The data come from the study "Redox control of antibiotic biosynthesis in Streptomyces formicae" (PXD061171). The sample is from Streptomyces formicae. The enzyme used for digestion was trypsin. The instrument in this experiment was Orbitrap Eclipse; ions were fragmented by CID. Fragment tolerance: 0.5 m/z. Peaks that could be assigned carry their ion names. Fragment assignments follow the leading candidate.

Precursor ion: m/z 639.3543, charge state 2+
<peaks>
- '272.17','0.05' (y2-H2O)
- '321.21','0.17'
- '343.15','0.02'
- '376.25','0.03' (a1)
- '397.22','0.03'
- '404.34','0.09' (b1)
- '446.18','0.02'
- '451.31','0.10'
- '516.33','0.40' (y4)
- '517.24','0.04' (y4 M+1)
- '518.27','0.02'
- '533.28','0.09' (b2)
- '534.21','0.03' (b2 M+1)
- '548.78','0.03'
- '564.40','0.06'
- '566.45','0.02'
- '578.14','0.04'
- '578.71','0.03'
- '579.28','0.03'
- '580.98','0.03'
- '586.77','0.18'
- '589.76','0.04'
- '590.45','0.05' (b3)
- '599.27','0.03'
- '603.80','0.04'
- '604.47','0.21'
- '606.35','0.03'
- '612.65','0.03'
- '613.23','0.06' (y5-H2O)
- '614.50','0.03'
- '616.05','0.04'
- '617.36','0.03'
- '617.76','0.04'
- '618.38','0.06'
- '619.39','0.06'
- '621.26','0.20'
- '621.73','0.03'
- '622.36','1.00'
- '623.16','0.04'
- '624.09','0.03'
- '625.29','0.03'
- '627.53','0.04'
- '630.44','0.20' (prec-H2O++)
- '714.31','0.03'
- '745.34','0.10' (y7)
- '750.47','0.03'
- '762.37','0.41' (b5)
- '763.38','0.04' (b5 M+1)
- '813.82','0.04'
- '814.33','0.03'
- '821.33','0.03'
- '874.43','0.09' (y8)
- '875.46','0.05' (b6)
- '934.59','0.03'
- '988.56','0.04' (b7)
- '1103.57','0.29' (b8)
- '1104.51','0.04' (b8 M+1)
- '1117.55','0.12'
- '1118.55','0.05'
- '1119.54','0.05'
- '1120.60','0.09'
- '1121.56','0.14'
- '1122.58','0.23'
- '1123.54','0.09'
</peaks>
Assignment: [+304.2071]-VEGGDLLDR (0.99)
Modified residues: a TMTpro tag on the N-terminus
Molecular formula: C48[13C]7H93N13[15N]2O19
Calculated monoisotopic mass: 1276.6948 Da
Precursor error: -0.6 ppm
Matched intensity: 36%
Bond coverage: 7 of 8
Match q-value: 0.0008
Taxon: Streptomyces formicae
Measured neutral mass: 1276.694 Da